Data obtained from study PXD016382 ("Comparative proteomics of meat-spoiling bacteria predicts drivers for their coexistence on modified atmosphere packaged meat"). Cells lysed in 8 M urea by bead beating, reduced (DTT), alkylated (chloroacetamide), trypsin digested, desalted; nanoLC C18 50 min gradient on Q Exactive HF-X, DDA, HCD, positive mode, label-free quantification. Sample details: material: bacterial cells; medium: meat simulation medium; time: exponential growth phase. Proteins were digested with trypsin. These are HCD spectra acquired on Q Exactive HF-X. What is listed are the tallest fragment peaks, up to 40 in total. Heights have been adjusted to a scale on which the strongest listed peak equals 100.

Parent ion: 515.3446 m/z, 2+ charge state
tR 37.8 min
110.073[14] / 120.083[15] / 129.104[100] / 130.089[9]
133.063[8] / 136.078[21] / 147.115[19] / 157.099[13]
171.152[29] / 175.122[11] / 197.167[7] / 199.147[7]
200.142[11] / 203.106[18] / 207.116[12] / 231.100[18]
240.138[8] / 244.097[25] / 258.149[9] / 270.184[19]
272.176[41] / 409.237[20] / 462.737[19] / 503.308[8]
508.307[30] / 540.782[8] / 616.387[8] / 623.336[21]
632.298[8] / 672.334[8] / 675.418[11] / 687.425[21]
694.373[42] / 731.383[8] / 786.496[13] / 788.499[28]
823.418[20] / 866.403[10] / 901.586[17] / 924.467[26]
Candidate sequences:
  KLITTNVLK, probability 0.90
Molecular formula: C47H88N12O13
Share of listed intensity explained: 12%
Bond coverage: 3 of 8
Residues whose order the peaks leave open: I3-L8
Identified fragments: 788.50 (y7), 147.12 (y1), 270.18 (b5-H2O++), 901.59 (y8), 130.09 (y1-NH3)